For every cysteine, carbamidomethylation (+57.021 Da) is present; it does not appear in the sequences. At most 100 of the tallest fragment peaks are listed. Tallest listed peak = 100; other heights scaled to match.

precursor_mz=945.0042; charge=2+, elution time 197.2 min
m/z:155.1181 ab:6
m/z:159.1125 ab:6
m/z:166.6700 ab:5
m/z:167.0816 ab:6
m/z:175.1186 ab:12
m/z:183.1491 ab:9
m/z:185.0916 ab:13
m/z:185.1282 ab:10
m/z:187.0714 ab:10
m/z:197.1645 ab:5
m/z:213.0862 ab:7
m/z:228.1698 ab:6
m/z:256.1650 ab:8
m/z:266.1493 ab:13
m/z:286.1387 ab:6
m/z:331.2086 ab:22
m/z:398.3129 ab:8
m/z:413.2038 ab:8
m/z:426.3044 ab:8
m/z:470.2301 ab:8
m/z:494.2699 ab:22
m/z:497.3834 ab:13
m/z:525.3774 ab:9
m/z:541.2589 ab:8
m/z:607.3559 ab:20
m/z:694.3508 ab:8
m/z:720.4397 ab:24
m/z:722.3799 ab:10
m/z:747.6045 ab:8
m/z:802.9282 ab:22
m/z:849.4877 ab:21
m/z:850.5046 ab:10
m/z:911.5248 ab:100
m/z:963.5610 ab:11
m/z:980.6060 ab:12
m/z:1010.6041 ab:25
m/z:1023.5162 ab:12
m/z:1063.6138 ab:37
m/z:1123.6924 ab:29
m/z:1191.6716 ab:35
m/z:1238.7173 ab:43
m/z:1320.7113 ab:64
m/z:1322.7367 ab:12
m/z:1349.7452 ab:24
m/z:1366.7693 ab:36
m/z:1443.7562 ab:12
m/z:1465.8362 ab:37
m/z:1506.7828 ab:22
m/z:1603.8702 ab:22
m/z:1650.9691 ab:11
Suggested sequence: VGEPSVEQTIEILYGVR (secure, 99%)
Modified residues: none
Molecular formula: C84H137N21O28
Monoisotopic mass: 1887.9942 Da
Precursor error: -0.2 ppm
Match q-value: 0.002
Matched peaks: 175.1186 = y1, 286.1387 = b3, 331.2086 = y3, 413.2038 = EPSV internal, 494.2699 = y4, 541.2589 = PSVEQ internal, 607.3559 = y5, 720.4397 = y6, 849.4877 = y7, 1063.6138 = y9, 1191.6716 = y10, 1320.7113 = y11, 1603.8702 = y14

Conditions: enzyme=trypsin. Note that the instrument was Q Exactive HF.